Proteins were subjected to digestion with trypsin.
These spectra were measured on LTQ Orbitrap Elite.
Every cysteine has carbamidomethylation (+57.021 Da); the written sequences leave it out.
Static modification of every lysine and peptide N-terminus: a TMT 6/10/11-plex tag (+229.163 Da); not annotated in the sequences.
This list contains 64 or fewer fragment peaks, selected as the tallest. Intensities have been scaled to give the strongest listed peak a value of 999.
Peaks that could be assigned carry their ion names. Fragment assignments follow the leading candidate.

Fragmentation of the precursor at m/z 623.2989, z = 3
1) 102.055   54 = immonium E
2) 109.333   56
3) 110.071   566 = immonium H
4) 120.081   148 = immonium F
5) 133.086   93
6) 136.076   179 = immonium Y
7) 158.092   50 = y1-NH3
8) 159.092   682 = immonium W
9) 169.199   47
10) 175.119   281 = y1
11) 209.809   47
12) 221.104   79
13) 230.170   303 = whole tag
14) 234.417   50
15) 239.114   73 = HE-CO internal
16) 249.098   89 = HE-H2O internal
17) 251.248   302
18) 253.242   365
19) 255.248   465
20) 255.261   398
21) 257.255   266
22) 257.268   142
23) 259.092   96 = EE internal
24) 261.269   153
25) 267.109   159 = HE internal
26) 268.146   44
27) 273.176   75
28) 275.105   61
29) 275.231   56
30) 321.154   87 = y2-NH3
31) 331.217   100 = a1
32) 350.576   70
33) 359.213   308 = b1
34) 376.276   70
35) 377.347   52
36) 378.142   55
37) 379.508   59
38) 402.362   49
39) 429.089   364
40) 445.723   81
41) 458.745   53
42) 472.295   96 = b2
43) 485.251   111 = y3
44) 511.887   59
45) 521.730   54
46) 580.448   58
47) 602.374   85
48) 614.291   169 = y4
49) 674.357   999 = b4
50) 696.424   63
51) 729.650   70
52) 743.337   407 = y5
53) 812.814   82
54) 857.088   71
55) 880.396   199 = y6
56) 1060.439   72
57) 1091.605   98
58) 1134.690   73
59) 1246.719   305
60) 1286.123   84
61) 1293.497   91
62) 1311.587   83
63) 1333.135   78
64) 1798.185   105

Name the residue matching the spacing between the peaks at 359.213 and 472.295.
The gap is 113.082, which matches leucine or isoleucine (L/I), residue mass 113.084.

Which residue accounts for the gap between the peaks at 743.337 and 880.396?
For a gap of 137.059, the match is histidine (H), with residue mass 137.059.

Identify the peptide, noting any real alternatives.
  EISDWQHEEFYR	0.99

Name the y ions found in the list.
y1, y3, y4, y5 and y6.

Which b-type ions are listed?
b1, b2 and b4.

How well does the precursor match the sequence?
Calculation gives m/z 623.2986, hence an error of +0.5 ppm.